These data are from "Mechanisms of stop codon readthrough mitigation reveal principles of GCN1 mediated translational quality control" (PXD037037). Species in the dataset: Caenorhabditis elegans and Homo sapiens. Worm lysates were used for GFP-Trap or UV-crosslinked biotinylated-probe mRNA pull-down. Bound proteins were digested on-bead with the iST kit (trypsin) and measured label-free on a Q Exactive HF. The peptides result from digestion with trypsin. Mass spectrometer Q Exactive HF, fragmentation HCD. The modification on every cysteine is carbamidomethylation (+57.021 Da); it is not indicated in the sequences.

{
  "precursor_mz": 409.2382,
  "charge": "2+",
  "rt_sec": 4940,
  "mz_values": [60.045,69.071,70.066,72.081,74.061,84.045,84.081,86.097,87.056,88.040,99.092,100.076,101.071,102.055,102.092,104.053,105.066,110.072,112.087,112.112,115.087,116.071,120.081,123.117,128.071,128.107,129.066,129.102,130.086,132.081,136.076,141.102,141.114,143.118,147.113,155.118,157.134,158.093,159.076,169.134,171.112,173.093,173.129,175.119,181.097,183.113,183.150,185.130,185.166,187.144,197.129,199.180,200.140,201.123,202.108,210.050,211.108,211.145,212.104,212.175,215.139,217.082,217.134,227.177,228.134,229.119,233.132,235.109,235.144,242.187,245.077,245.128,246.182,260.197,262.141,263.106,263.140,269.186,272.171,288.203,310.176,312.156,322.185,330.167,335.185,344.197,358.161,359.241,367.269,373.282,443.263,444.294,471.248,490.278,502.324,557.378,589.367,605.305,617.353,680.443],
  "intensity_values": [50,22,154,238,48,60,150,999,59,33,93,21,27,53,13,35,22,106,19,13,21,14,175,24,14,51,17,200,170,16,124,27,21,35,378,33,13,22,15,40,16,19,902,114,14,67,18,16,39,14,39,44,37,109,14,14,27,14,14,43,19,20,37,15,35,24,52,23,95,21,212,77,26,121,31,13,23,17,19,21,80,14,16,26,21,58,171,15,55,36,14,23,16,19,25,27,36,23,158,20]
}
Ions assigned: 147.113 = y1, 260.197 = y2, 373.282 = y3, 502.324 = y4, 617.353 = y5, 201.123 = b2, 129.102 = y1-H2O, 130.086 = y1-NH3, 242.187 = y2-H2O, 183.113 = b2-H2O, 60.045 = a1, 173.129 = a2, 199.180 = internal LL-CO, 217.082 = internal DE-CO, 227.177 = internal LL, 229.119 = internal ID, 245.077 = internal DE, 358.161 = internal IDE, 471.248 = internal IDEL, 84.045 = immonium E-H2O, 84.081 = immonium K-NH3, 86.097 = immonium L/I, 88.040 = immonium D, 102.055 = immonium E
Interpretation: SIDELLK, 45%; or SLDEIIK, 45%
The I/L forms fit the peaks equally well.
Measured neutral mass: 816.462 Da